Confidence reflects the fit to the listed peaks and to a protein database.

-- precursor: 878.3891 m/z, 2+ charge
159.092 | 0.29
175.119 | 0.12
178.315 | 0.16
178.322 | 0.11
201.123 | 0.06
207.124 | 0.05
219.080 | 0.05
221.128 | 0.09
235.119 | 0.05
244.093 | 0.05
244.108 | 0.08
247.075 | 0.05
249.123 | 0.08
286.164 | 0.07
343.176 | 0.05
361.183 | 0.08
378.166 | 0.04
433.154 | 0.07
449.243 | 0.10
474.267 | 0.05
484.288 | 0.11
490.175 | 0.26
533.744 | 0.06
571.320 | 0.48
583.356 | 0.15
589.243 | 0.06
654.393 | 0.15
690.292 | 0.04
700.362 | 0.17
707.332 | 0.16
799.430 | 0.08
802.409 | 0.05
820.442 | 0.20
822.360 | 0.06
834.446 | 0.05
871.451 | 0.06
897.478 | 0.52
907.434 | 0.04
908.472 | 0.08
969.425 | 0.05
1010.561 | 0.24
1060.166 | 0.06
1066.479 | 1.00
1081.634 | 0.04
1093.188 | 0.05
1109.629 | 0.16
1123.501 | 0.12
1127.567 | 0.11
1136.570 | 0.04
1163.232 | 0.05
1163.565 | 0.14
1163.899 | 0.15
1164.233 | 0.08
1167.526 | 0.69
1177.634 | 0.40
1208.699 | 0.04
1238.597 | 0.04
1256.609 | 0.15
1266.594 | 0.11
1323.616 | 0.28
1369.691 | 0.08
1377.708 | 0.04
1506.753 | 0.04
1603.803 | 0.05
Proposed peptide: DMWGVTPFDQMLC[+57.0215]R
Reliability: 99%
Mass error: +3.3 ppm
Intensity explained: 39%
Backbone bonds with an ion: 9 of 13
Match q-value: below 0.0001
Observed mass: 1754.764 Da
Residues the ladder does not order: D1-M2, Q10-C13
Peak labels: 175.119 = y1, 707.332 = y5, 822.360 = y6, 969.425 = y7, 1066.479 = y8, 533.744 = y8^2, 1167.526 = y9, 1266.594 = y10, 1323.616 = y11, 247.075 = b2, 433.154 = b3, 490.175 = b4, 589.243 = b5, 690.292 = b6, 219.080 = a2, 343.176 = int(WGV), 159.092 = imm W

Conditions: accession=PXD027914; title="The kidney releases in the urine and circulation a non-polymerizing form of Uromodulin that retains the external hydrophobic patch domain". Conditions of this sample: organism: Homo sapiens; method: Orbitrap Fusion Lumos, trypsin digest, EThcD. Protein cleavage by trypsin. Fragmented using HCD.